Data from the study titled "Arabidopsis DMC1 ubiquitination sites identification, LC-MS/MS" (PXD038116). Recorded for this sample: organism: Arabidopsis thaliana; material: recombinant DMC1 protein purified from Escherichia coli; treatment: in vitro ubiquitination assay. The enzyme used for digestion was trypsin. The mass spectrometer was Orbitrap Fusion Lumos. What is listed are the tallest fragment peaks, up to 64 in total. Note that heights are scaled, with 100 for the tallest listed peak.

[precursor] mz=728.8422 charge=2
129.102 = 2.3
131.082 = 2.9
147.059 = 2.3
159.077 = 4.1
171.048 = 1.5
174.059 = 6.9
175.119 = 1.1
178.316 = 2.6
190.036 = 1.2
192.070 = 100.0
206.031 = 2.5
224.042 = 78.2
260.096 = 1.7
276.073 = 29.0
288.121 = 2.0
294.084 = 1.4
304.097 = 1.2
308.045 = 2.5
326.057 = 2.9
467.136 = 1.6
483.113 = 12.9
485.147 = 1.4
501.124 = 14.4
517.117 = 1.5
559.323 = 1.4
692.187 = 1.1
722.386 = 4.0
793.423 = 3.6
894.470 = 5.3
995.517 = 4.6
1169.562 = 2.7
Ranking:
1) SAEC[Propionamide]TTAYNNALK, probability 90%
Modified residues: propionamide on C4
Chemical formula: C60H97N17O23S
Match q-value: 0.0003
Residues the ladder does not order: S1-A2, N9-K13
Ions assigned: 129.102 [y1-H2O] | 131.082 [a2] | 159.077 [b2] | 288.121 [b3] | 559.323 [y5] | 722.386 [y6] | 793.423 [y7] | 894.470 [y8] | 995.517 [y9] | 1169.562 [y10]